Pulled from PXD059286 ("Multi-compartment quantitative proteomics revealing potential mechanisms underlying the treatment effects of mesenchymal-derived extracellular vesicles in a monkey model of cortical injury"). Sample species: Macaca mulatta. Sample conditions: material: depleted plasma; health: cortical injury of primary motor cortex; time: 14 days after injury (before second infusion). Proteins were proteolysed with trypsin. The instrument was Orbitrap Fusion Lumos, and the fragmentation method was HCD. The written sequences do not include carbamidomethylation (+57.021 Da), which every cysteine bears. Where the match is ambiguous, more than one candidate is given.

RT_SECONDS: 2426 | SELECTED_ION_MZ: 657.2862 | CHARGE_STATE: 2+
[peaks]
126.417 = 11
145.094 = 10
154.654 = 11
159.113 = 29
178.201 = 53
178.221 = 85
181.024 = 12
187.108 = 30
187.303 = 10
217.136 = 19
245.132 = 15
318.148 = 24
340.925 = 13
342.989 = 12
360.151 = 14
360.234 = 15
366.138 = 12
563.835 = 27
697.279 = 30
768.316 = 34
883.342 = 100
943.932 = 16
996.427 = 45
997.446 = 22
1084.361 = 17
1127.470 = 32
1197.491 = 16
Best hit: SVMIDACTTCR
Conf.: 0.99
Competing matches: n/a
PTMs: only the fixed ones | Formula: C50H88N16O19S3 | Monoisotopic mass: 1312.5574 Da | Error: +0.4 ppm | Backbone bonds with an ion: 5 of 10 | Measured neutral mass: 1312.558 Da | Order not shown by the fragments: S1-V2, C7-R11
Ion assignments:
159.11 → a2+
187.11 → b2+
217.14 → internal-MI-CO
245.13 → internal-MI
318.15 → b3+
697.28 → y5+
768.32 → y6+
883.34 → y7+
996.43 → y8+
1127.47 → y9+